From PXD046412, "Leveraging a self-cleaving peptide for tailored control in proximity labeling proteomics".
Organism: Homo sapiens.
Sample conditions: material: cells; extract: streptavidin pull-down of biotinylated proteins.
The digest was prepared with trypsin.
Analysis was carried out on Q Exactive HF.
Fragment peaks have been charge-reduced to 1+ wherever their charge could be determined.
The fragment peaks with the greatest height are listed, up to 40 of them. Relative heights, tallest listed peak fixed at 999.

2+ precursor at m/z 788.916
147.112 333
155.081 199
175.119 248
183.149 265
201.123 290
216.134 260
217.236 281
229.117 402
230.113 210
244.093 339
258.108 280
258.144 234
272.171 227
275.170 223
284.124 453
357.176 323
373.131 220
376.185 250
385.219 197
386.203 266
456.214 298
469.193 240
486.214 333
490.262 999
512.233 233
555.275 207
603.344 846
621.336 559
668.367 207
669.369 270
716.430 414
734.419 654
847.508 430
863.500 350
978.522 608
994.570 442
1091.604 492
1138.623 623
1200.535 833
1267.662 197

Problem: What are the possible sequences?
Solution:
#1 LDQELDFILSQQK, probability 99%

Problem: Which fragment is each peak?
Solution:
147.11	y1
275.17	y2
490.26	y4
603.34	y5
716.43	y6
863.50	y7
978.52	y8
1091.60	y9
229.12	b2
357.18	b3
486.21	b4
258.14	y2-NH3
385.22	y3-H2O
386.20	y3-NH3
469.19	b4-NH3
201.12	a2
230.11	int. QE-CO
244.09	int. DQ
258.11	int. QE
373.13	int. DQE
376.19	int. LDF

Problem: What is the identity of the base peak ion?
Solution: m/z 490.262 is due to y4, that is, the last 4 residues (SQQK), charge 1+.